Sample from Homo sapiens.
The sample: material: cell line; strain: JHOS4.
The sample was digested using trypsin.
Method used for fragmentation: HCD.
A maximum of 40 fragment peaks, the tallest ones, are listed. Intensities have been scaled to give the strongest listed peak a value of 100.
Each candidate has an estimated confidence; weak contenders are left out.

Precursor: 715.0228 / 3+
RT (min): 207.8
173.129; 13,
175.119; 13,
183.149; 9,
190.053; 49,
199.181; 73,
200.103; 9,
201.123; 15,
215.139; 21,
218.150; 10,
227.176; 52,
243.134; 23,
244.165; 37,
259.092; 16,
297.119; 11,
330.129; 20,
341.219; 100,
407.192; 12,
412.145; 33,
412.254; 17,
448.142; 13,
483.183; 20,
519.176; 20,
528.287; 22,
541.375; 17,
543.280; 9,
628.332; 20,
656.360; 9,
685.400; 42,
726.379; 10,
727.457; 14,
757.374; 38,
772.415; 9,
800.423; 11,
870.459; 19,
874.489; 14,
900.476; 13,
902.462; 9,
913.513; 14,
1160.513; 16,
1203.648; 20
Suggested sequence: (+42.01)-M(+15.99)EEAVGKVEELIESEAPPK [confident, 99%]
Modified residues: acetylation on the N-terminus and oxidation on M1 | Elemental formula: C92H151N21O35S | Monoisotopic mass: 2142.0402 Da | Mass error: +3.0 ppm | Bond coverage: 10 of 18 | Protein: Protein ARK2N (ARK2N, Q96B23) | Location: 3-21 | Organism: Homo sapiens | Residues the ladder does not order: V5-E10, S14-E15, P18-K19
Assigned peaks: y3+ 341.219; b1+ 190.053; y7+ 757.374; y2+ 244.165; b4+ 519.176; int EEA 330.129; y6+ 628.332; y8+ 870.459; y4+ 412.254; b10+ 1160.513; b3+ 448.142; y13-NH3++ 726.379